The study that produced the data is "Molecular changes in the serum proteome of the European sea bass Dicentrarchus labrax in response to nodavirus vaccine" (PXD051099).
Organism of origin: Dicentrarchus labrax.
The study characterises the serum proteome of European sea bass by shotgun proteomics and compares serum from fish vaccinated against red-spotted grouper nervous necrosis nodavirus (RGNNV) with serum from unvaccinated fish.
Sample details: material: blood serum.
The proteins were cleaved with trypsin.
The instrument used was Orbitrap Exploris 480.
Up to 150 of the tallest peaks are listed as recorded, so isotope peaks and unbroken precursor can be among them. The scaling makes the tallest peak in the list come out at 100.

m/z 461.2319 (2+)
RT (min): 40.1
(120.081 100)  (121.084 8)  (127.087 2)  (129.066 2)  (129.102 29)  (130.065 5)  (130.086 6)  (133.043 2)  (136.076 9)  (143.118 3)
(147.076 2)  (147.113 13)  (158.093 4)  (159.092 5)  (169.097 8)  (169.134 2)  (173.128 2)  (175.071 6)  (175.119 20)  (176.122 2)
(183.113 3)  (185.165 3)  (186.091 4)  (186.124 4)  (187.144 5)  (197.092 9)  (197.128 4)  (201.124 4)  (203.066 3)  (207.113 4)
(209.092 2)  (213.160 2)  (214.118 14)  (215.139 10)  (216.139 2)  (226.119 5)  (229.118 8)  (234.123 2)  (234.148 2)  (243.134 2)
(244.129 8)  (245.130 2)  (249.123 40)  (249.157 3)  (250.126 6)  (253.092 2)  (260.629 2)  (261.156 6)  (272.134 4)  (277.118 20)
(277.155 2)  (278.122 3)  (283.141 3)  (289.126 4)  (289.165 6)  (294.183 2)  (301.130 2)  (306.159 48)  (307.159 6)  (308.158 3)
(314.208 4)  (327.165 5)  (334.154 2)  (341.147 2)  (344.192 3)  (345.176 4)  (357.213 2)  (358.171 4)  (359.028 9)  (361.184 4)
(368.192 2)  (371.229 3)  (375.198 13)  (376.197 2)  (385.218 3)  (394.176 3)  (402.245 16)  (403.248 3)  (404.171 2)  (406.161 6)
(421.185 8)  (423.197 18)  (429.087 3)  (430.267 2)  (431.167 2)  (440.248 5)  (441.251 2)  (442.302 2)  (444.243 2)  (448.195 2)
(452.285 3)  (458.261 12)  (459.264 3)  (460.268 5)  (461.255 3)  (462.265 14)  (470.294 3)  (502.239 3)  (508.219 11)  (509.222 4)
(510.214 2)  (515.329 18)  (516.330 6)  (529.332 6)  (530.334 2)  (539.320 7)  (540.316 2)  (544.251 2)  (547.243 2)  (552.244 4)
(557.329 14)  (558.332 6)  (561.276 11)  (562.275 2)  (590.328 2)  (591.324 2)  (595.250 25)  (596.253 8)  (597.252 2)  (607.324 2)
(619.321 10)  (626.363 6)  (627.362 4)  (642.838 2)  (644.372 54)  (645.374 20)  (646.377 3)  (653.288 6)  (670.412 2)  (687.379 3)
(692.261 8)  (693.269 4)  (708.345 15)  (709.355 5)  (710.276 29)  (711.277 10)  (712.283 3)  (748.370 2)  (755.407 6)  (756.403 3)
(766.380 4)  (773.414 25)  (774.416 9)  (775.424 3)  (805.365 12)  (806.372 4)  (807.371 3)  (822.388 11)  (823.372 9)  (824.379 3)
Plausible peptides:
  VNFWNNK (0.99)
Modifications: none
Explained intensity: 26%
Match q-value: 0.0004
Protein: Ig-like domain-containing protein (A0A8C4DWF8)
Protein positions: 62-68
Species: Dicentrarchus labrax
Observed mass: 920.449 Da
Order not fixed by the main ion series: none
Assigned peaks:
mz,ion
147.113,y(1)
261.156,y(2)
375.198,y(3)
561.276,y(4)
708.345,y(5)
822.388,y(6)
214.118,b(2)
361.184,b(3)
129.102,y(1)-18
130.086,y(1)-17
244.129,y(2)-17
358.171,y(3)-17
544.251,y(4)-17
805.365,y(6)-17
197.092,b(2)-17
186.124,a(2)
448.195,int(NFW)
120.081,Imm-F
159.092,Imm-W
121.084,Imm-F iso1
245.130,y(2)-17 iso1
562.275,y(4) iso1
709.355,y(5) iso1
806.372,y(6)-17 iso1
807.371,y(6)-17 iso2
Another precursor seems to contribute: DKTLVLDSSDMR/3 at m/z 460.57, with y(1) 175.119, y(2) 306.159, b(3) 345.176, y(3) 421.185, b(4) 458.261, y(4) 508.219, b(5) 557.329, y(5) 595.250, b(6) 670.412, y(6) 710.276